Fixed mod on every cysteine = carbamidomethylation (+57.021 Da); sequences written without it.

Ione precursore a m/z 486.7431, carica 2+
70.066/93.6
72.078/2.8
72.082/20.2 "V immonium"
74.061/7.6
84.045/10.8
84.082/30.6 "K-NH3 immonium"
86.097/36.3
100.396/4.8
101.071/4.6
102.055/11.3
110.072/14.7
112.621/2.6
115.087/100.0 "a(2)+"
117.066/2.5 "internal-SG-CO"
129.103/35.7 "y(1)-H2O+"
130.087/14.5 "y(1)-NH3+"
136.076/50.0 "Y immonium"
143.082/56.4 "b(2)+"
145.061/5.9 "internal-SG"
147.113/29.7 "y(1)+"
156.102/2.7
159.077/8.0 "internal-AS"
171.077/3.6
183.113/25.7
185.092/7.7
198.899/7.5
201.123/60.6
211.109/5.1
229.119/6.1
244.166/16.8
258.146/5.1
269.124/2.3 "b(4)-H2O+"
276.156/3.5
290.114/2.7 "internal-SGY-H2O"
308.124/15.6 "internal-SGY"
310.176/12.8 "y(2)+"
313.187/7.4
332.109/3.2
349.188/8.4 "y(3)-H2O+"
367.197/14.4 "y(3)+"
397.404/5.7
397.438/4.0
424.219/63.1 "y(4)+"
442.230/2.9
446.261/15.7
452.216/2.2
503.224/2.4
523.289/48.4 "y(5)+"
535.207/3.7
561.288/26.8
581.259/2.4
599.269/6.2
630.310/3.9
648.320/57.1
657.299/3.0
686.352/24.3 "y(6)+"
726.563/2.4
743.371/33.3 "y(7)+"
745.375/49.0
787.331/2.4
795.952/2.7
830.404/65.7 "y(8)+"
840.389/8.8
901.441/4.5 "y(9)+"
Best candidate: AASGYVGGYK (secure, 99%)
PTMs: none | Elemental formula: C44H65N11O14 | Neutral mass: 971.472 Da | Order not shown by the fragments: none

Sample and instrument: The sample was taken from Schistosoma mansoni. Sample details: material: esophageal fragment; time: adult, 45 days after mouse infection. Digestion enzyme: trypsin.